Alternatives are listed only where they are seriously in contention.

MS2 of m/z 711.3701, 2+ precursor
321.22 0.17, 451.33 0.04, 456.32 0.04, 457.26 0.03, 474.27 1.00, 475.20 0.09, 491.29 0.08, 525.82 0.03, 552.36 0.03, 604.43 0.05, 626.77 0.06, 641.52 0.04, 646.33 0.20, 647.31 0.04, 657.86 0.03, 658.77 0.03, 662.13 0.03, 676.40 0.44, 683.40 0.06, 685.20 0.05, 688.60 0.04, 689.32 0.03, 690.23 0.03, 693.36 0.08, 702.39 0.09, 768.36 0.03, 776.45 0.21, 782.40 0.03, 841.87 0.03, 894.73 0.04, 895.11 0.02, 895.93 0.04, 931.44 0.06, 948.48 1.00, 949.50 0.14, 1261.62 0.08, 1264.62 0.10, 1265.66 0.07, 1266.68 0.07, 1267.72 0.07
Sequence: [TMTpro]-WLGDGDPTTR
Match probability: 90%
Formula: C56[13C]7H97N15[15N]2O20; Theoretical neutral mass: 1420.7271 Da; Error: -1.0 ppm; Explained intensity: 62%; Organism: Streptomyces formicae; Order taken from the database: G3-D4, G5-D6, P7-R10
Fragment annotation:
456.32	y4-H2O
474.27	y4
475.20	y4 iso1
491.29	b1
604.43	b2
646.33	y6
647.31	y6 iso1
702.39	p-H2O^2
776.45	b4
931.44	y9
948.48	b6
949.50	b6 iso1

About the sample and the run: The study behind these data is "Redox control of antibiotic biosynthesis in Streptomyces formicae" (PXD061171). Sample species: Streptomyces formicae. Sample details: material: whole-cell biomass; medium: SFM agar; time: 5 days growth. Proteins were subjected to digestion with trypsin. The fragmentation method was CID, and the measurements were made on Orbitrap Eclipse. Low-resolution MS/MS; allow 0.5 m/z on fragment masses.